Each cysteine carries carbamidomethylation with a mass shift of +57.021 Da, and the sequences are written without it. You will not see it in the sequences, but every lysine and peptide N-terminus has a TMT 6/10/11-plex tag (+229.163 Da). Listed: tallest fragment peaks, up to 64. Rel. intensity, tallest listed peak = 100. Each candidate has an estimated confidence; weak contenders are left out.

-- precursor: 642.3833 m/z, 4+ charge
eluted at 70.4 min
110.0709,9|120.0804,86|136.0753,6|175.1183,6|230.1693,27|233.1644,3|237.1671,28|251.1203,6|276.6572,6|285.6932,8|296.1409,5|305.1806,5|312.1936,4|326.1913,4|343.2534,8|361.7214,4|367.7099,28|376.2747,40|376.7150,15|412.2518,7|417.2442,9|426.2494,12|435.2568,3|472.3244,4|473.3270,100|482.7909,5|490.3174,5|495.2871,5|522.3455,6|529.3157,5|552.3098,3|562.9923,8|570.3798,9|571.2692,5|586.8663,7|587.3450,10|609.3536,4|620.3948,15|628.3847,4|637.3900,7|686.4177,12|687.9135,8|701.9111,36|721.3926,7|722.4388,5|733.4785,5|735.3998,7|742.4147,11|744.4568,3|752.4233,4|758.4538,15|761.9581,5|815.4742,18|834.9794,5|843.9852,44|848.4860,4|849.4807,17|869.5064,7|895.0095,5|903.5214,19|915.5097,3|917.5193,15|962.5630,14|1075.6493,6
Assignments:
376.2747	y1 +K
473.3270	y2 +P
237.1671	y2++
620.3948	y3 +F
733.4785	y4 +L
343.2534	b1 +I
522.3455	b5++
586.8663	b6++ +E
637.3900	b7++ +T
701.9111	b8++ +E
758.4538	b9++ +I
815.4742	b10++ +N
843.9852	b11++ +G
917.5193	b12++ +F
628.3847	b7-H2O++
834.9794	b11-H2O++
120.0804	immonium F
230.1693	cleaved tag
Rank 1: IITEKETEINGFLFPK (prob. 0.99)
Theoretical neutral mass: 2565.5027 Da; Precursor error: +0.6 ppm; Matched intensity: 58%; Backbone bonds with an ion: 12 of 15; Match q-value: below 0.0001; Species: Mus musculus; Order not shown by the fragments: I2-K5
Likely interfering peptide: IHELFPLLNMNK/3 at m/z 643.05, with y2 490.3174, b3 609.3536, b4 722.4388, y4 735.3998, y5 848.4860, b5 869.5064

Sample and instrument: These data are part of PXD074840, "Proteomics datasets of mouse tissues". Biological source: Mus musculus. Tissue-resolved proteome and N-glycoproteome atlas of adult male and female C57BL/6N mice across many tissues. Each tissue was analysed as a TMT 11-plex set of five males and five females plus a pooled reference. Sample details: strain: C57BL/6N; sex: male and female mixed in TMT set. Proteolytic enzyme: trypsin. Instrument: Orbitrap Exploris 240 (fragmentation by HCD).